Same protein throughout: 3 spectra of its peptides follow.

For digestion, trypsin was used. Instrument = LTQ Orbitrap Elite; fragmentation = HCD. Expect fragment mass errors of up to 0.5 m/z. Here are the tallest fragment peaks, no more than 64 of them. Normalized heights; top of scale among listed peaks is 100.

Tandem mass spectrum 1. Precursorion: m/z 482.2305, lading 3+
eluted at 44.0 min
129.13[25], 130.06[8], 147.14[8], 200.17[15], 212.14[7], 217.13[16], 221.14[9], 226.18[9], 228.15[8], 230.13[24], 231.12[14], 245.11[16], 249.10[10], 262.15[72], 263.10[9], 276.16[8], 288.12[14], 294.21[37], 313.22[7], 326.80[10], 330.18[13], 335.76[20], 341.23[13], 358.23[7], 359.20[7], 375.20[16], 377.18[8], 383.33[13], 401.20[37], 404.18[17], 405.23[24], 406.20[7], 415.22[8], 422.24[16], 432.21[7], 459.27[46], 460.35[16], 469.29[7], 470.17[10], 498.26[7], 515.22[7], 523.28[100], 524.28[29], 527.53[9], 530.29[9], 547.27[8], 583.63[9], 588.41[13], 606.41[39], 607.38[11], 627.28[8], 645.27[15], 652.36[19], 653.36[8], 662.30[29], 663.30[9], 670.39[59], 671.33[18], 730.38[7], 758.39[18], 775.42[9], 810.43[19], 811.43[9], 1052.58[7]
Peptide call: FNIGDDLFTQM[+15.9949]K
Conf.: 0.99
Peak annotations:
y4 523.28
b2 262.15
y5 670.39
y2 294.21
b6 662.30
y4 isotope 524.28
y1-H2O 129.13
y3-NH3 405.23
y5 2+ 335.76
y5-H2O 652.36
b7-NH3 758.39
y5 isotope 671.33
y3-H2O 404.18
y3 422.24
b3 375.20
b2-NH3 245.11
b7 775.42
b5-NH3 530.29
b6 isotope 663.30
y2-H2O 276.16
y1 147.14
b4-NH3 415.22
b5 547.27
b3-NH3 358.23
y3-NH3 isotope 406.20
b4 432.21
y9-H2O 1052.58
y8-H2O 2+ 498.26

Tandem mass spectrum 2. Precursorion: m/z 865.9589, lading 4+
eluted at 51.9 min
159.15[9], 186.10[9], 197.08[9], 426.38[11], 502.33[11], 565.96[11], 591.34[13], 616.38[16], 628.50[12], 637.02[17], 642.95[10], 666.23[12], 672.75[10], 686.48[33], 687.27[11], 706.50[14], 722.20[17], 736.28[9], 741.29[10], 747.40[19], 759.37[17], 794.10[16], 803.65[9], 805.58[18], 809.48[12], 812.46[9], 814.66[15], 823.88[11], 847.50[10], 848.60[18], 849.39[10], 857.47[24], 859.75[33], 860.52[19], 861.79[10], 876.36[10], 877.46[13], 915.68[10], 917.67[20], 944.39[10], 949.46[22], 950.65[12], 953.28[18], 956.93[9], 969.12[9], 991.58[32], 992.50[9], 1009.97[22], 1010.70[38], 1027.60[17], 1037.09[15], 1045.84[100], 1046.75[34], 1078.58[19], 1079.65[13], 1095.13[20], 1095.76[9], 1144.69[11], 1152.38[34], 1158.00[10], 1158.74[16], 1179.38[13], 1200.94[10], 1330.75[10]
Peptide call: KALLSQDTSTINVANADINKDGSIDAVDFALLK
Conf.: 0.99
Peak annotations:
y20 2+ 1045.84
y22 2+ 1152.38
y16 2+ 859.75
b13 2+ 686.48
y9 991.58
b8 857.47
y19 2+ 1009.97
y17 2+ 917.67
y21 2+ 1095.13
y18 2+ 953.28
y7 805.58
b14 2+ 722.20
b12 2+ 637.02
b10-H2O 1027.60
b11 1158.74
b16 2+ 814.66
y6 706.50
b23 2+ 1179.38
y5 591.34
b4 426.38
precursor-H2O 4+ 861.79
y9 isotope 992.50
y15 2+ 803.65

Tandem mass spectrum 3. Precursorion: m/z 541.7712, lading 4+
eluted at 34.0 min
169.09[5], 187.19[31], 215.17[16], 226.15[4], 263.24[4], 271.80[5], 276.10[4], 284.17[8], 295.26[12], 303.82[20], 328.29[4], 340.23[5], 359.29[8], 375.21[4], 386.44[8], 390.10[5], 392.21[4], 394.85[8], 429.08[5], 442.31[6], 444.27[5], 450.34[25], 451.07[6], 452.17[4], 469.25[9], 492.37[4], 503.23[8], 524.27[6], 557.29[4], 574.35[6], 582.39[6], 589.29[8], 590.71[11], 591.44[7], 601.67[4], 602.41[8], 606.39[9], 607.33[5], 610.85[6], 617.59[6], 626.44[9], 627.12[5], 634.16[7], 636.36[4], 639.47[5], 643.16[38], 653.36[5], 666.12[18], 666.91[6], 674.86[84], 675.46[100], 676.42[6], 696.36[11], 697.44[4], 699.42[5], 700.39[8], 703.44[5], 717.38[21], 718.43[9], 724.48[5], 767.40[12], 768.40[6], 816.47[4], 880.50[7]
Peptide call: TLLNM[+15.9949]QVPAGNELAGM[+15.9949]AHHK
Conf.: 0.99
Peak annotations:
y13 2+ 674.86
b12 2+ 643.16
a2 187.19
y13 3+ 450.34
b6 717.38
b2 215.17
b5 2+ 295.26
y7 767.40
y6 696.36
y11 2+ 590.71
y12 2+ 626.44
b6 isotope 718.43
b6 2+ 359.29
b5 589.29
y2 284.17
b6-NH3 700.39
y8 880.50
b4 442.31
y7 isotope 768.40
y5 639.47
y14 2+ 724.48
y6 isotope 697.44
y4 492.37
b7 816.47
b3 328.29

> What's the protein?
Glucanase (Ccel_0732, B8I7V4, Ruminiclostridium cellulolyticum).

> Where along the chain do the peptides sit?
FNIGDDLFTQMK (305-316), TLLNMQVPAGNELAGMAHHK (439-458), KALLSQDTSTINVANADINKDGSIDAVDFALLK (844-876).

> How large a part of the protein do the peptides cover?
65/885 residues (7%).